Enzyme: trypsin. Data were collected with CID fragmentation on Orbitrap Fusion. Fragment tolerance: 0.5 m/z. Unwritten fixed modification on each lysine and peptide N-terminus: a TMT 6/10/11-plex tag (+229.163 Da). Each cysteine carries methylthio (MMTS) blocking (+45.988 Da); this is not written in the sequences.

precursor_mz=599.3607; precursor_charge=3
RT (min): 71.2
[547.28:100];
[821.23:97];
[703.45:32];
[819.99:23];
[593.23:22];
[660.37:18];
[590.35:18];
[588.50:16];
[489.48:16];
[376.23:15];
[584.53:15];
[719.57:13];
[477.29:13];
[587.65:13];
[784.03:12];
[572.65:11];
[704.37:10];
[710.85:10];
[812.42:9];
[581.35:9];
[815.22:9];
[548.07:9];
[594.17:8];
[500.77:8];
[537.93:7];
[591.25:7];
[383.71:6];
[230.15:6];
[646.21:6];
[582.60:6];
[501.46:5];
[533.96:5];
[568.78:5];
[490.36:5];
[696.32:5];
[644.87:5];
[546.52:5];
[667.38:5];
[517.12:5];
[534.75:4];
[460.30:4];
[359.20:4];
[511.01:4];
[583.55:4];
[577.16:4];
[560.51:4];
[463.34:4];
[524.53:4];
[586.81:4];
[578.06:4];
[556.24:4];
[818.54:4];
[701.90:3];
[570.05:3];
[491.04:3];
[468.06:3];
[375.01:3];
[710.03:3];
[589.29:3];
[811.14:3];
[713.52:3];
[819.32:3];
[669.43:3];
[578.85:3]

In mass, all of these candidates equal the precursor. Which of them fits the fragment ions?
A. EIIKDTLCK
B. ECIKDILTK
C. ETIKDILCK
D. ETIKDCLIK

B

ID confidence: almost certain, 99%
Matched peaks:
376.23 → y1 +K
477.29 → y2 +T
590.35 → y3 +L
703.45 → y4 +I
818.54 → y5 +D
588.50 → y6++ +K
719.57 → y8++ +CI
547.28 → b5++
660.37 → b7++ +IL
593.23 → a3
591.25 → y3 M+1
704.37 → y4 M+1